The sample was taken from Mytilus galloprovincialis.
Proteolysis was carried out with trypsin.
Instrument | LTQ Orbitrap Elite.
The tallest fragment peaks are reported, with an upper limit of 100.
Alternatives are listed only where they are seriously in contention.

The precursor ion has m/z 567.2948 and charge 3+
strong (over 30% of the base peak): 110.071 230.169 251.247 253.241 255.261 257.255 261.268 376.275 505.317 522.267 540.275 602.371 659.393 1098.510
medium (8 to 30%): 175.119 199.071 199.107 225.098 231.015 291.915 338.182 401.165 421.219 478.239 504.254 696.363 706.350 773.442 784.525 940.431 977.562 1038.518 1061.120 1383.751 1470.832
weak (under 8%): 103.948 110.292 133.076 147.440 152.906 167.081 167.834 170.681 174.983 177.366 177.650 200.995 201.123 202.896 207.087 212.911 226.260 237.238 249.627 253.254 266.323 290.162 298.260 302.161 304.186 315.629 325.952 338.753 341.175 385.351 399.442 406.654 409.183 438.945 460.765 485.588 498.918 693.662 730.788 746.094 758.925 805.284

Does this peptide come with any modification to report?
Yes. Present: a TMT 6/10/11-plex tag on K14.

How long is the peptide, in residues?
Peptide length = 14 residues.

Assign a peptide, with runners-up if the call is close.
1. HSLTTPSTDTGPEK(tmt)	very high, 99%

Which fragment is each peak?
Imm-H (110.07) | b2-H2O (207.09) | b2 (225.10) | tag ion (230.17) | b3 (338.18) | y1 (376.28) | internal PSTD (401.17) | b4-H2O (421.22) | y2 (505.32) | b5-H2O (522.27) | b5 (540.28) | y3 (602.37) | y4 (659.39) | b7-H2O (706.35) | b9 (940.43) | b11 (1098.51)